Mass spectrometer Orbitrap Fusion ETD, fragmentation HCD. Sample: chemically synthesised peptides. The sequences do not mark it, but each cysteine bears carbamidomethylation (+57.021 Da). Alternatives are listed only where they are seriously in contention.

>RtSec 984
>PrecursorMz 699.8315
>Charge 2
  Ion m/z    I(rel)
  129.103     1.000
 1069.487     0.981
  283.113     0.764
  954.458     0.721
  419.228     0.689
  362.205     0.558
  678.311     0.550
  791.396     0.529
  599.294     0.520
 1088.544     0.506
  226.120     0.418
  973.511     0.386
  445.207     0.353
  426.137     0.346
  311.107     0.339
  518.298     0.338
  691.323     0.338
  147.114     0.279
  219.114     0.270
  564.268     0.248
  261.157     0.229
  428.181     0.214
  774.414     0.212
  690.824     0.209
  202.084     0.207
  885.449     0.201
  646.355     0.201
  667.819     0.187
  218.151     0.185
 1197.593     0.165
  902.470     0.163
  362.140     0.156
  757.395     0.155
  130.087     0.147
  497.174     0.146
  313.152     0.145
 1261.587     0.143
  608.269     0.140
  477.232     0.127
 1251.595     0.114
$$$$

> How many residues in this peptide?
13 residues in total.

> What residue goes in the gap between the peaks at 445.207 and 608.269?
Between the peaks lies a gap of 163.062, matching tyrosine (Y), for which the residue mass is 163.063.

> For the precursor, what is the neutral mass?
1397.648 Da; that is (m/z − 1.00728) times 2.

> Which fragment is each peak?
129.103,y1-H2O+
130.087,y1-NH3+
147.114,y1+
202.084,b2+
218.151,y2+
313.152,b3-NH3+
362.205,y4+
428.181,b4-NH3+
445.207,b4+
477.232,y5+
564.268,y6+
599.294,y11++
608.269,b5+
678.311,y7+
690.824,prec-H2O++
691.323,prec-NH3++
791.396,y8+
954.458,y9+
1069.487,y10+
1197.593,y11+

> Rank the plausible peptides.
SNKDYLNSDGSAK - firm, 99%

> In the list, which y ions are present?
y1, y2, y4, y5, y6, y7, y8, y9, y10 and y11.

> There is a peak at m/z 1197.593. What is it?
m/z 1197.593 is labelled y11+, which refers to the last 11 residues (KDYLNSDGSAK), charge 1+.

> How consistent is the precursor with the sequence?
Computed m/z 699.8284, giving +4.4 ppm error.

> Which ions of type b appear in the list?
b2, b4 and b5.